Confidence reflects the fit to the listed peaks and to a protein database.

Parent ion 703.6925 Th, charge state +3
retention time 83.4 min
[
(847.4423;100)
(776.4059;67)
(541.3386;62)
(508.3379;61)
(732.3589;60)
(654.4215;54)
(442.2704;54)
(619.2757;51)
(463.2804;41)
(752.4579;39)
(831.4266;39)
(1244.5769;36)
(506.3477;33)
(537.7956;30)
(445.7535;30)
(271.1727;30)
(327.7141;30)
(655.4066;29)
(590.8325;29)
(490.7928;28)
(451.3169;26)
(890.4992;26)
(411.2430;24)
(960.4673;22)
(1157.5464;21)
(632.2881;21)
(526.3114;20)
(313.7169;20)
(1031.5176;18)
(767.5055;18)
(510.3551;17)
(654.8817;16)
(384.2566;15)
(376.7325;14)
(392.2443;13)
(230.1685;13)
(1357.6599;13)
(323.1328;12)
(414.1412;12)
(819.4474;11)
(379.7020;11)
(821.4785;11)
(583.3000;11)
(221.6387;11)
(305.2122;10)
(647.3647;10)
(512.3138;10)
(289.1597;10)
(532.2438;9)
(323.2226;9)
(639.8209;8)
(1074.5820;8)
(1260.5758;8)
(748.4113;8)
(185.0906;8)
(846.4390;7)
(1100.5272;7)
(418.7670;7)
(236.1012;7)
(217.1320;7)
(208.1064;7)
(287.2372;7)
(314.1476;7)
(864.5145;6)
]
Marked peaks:
y3	289.1597
y5	532.2438
y6	619.2757
y7	732.3589
y8	831.4266
y9	960.4673
b1	442.2704
b1²⁺	221.6387
b2	541.3386
b2²⁺	271.1727
b3	654.4215
b3²⁺	327.7141
b4	767.5055
b4²⁺	384.2566
b9²⁺	639.8209
b13²⁺	846.4390
y11-H3PO4	1100.5272
y12-H3PO4	1157.5464
y13-H3PO4	1244.5769
y14-H3PO4	1357.6599
b5-H2O²⁺	418.7670
b7-H3PO4²⁺	490.7928
b8-H3PO4²⁺	526.3114
b9-H3PO4²⁺	590.8325
cleaved tag	305.2122
Peptide call: (+304.21)-HVILSGS(+79.97)AEVISNEGGR
Match confidence: good, 90%
Other possibilities: (+304.21)-HVILS(+79.97)GSAEVISNEGGR - speculative, 10%
The site of the modification is ambiguous.
Mass error: -1.5 ppm
Explained intensity: 45%
Cleavages seen: 11 of 16
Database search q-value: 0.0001
Precursor neutral mass: 2108.056 Da
Order not shown by the fragments: S5-A8, G15-R17

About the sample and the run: TMT-labelled peptides enriched for phosphopeptides (pS/pT/pY), fractionated, analysed by LC-MS with a 180 min gradient. Conditions of this sample: fraction: 7. enzyme=trypsin. The data were collected using HCD fragmentation.